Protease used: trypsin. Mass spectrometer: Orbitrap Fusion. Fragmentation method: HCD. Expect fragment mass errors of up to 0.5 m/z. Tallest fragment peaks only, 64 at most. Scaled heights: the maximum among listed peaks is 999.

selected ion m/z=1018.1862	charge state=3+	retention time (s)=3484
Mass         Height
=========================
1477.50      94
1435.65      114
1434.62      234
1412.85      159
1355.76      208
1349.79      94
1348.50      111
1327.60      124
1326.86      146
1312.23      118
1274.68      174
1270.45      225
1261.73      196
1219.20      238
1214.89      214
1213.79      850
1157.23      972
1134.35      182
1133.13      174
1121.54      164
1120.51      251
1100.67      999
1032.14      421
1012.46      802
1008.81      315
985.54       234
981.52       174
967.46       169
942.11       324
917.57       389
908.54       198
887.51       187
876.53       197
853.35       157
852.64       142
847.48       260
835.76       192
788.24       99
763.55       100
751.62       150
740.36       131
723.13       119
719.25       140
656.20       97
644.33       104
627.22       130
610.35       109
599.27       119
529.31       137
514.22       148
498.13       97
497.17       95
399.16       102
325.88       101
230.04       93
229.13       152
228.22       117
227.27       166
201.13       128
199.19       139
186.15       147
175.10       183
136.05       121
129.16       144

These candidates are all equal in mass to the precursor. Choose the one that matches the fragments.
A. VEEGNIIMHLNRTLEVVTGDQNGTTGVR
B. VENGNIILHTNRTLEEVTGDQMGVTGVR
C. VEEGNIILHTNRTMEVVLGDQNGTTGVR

Chosen: B (VENGNIILHTNRTLEEVTGDQMGVTGVR). Number of matched b and y ions: 6 for A, 27 for B and 9 for C.

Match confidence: 0.99
Annotated peaks:
y1	175.10
a2	201.13
b2	229.13
b5-NH3	497.17
b5	514.22
a6	599.27
b6-NH3 or y12²⁺	610.35
b6	627.22
y7	719.25
b7	740.36
y8	847.48
b8 or b15²⁺	853.35
b16-H2O²⁺ or b25³⁺	908.54
b16²⁺	917.57
y26³⁺	942.11
b17²⁺	967.46
y18²⁺	981.52
y27³⁺	985.54
b18-H2O²⁺	1008.81
p-H2O³⁺	1012.46
y19²⁺	1032.14
y20²⁺	1100.67
y11	1120.51
y11 M+1	1121.54
y21²⁺	1157.23
y22²⁺	1213.79
y23²⁺	1270.45
y24²⁺	1327.60
y13	1348.50
y25²⁺	1355.76
y26²⁺	1412.85
y27²⁺ or y14	1477.50